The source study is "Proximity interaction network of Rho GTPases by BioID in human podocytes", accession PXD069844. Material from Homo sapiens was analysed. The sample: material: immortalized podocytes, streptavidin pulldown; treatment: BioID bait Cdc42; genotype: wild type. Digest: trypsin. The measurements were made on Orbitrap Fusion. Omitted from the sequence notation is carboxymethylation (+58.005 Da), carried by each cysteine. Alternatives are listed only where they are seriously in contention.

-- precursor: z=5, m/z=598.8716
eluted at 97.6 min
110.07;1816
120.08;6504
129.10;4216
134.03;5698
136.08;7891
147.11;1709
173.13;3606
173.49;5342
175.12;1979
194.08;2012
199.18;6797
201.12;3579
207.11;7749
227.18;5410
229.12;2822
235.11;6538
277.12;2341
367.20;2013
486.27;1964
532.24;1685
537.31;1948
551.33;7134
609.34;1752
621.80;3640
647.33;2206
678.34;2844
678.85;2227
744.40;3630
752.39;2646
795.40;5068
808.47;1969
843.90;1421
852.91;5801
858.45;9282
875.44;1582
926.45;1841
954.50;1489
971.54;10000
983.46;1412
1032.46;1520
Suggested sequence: AYVESICSNNFDSFLHETHENKYGK
Chance of being right: 0.90
PTMs: only the fixed ones
Chemical formula: C131H188N34O45S
Theoretical neutral mass: 2989.3189 Da
Mass error: +0.9 ppm
Matched intensity: 50%
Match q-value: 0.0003
Source protein: Zinc finger CCCH-type antiviral protein 1 (ZC3HAV1, Q7Z2W4)
Residues: 792-816
Observed mass: 2989.322 Da
Order taken from the database: A1-Y2, V3-N9, S13-F14, H16-T18, H19-E20, N21-K22, Y23-G24
Fragment matches:
147.11  y(1) +K
367.20  y(3) +YG
609.34  y(5) +NK
875.44  y(7) +HE
621.80  y(10)^2 +HET
678.34  y(11)^2 +L
795.40  y(13)^2 +SF
852.91  y(14)^2 +D
926.45  y(15)^2 +F
983.46  y(16)^2 +N
235.11  b(2) +AY
129.10  y(1)-H2O
843.90  y(14)-H2O^2
532.24  b(5)-H2O
207.11  a(2)
173.13  int(SI-CO)
201.12  int(SI)
229.12  int(VE)
110.07  imm(H)
120.08  imm(F)
136.08  imm(Y)